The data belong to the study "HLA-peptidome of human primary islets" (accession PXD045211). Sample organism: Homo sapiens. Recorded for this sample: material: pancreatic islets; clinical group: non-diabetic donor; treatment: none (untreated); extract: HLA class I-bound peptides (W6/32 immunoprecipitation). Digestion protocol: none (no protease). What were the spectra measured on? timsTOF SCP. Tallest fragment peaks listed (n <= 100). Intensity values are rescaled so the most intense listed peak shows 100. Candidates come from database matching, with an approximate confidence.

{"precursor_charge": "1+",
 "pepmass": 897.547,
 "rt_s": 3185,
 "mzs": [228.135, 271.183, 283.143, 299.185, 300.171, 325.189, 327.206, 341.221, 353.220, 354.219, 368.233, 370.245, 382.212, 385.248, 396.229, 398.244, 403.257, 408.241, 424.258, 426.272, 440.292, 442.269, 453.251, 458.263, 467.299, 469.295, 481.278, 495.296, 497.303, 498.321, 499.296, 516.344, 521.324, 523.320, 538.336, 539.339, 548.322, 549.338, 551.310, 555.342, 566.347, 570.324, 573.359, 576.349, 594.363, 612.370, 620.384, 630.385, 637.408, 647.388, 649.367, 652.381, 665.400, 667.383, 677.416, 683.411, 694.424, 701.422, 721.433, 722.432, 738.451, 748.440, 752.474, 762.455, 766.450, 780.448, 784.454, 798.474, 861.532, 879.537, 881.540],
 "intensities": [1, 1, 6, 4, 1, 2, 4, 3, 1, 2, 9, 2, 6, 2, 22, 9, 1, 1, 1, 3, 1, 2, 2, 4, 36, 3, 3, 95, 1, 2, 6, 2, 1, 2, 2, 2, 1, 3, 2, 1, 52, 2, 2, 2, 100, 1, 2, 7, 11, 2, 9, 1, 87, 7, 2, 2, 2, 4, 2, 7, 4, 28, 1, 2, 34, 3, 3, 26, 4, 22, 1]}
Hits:
- VPAGGLVATL (secure)
Formula: C41H72N10O12
Matched intensity: 75%
Backbone bonds with an ion: 9 of 9
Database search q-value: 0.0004
Source protein: Interferon alpha-inducible protein 6 (IFI6, P09912)
Taxon: Homo sapiens
Residues the ladder does not order: none
Peak labels: {"594.363": "b7", "495.296": "b6", "665.400": "b8", "467.299": "a6", "766.450": "b9", "748.440": "b9-H2O", "798.474": "y9", "879.537": "prec-H2O", "396.229": "internal-PAGGL", "637.408": "a8", "630.385": "y7", "283.143": "internal-PAGG", "382.212": "b5", "738.451": "a9", "327.206": "internal-GGLV", "701.422": "y8", "341.221": "internal-GLVA", "573.359": "y6", "354.219": "a5", "576.349": "b7-H2O", "325.189": "b4", "385.248": "y4-H2O", "647.388": "b8-H2O", "683.411": "y8-H2O", "516.344": "y5", "228.135": "internal-GGL", "612.370": "y7-H2O", "403.257": "y4"}